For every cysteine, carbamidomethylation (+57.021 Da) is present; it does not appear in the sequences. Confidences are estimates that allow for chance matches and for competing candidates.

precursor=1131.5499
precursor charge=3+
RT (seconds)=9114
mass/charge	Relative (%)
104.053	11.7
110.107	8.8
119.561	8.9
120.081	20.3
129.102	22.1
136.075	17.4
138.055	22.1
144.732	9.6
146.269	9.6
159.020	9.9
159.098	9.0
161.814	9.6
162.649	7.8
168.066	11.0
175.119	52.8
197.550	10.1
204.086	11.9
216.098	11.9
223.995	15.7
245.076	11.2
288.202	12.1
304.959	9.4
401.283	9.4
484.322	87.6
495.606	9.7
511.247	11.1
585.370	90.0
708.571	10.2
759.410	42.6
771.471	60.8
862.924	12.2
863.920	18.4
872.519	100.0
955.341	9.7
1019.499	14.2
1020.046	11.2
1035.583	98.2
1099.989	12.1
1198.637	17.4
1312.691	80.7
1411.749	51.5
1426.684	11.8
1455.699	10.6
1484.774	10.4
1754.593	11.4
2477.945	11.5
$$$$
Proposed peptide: GKNQAFIEMNTEEAANTMVNYYTSVTPVLR isolated at M+1 [90%]
Monoisotopic mass: 3390.6224 Da
Bonds covered: 12 of 29
Source protein: Polypyrimidine tract-binding protein 1 (PTBP1, P26599)
Location: 93-122
Neutral mass: 3391.628 Da (M+1 peak)
Annotation: 872.519 (y8), 1035.583 (y9), 585.370 (y5), 484.322 (y4), 1312.691 (y11), 771.471 (y7), 175.119 (y1), 1411.749 (y12), 759.410 (b7), 120.081 (immonium F), 1198.637 (y10), 136.075 (immonium Y), 1019.499 (b9), 288.202 (y2), 216.098 (int NT), 104.053 (immonium M)

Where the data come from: The analysed material came from Homo sapiens. Conditions of this sample: method: strong cation exchange fractionation; extract: strong cation exchange peptide fraction; fraction: SCX fraction 5. Protein cleavage by trypsin. Dissociation method: HCD.